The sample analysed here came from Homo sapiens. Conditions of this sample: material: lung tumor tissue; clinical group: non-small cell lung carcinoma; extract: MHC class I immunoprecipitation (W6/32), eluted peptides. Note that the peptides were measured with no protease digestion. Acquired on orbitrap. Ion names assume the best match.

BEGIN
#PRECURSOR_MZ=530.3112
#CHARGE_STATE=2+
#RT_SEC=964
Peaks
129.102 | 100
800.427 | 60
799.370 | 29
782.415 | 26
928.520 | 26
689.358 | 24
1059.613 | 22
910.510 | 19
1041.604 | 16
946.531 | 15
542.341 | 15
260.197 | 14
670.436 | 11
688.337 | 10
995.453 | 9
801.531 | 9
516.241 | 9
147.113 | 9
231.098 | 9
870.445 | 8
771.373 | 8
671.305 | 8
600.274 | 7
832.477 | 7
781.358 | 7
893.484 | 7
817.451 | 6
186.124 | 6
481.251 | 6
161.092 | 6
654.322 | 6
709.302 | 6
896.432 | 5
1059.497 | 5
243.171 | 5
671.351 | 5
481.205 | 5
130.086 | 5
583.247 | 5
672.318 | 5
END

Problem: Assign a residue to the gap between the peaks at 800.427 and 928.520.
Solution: The gap amounts to 128.093; the matching residue is lysine (K) at residue mass 128.095.

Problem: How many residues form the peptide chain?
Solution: 9 amino acid residues.

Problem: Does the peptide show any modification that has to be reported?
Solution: No, there is none to report.

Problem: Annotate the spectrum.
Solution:
260.197	y2 +KL
801.531	y7
516.241	b4
800.427	b7 +VGK
928.520	b8 +K
243.171	y2-NH3
654.322	b6-H2O
782.415	b7-H2O
910.510	b8-H2O
231.098	a2
1059.613	precursor

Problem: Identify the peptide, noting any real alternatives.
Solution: EETRVGKKL, 99%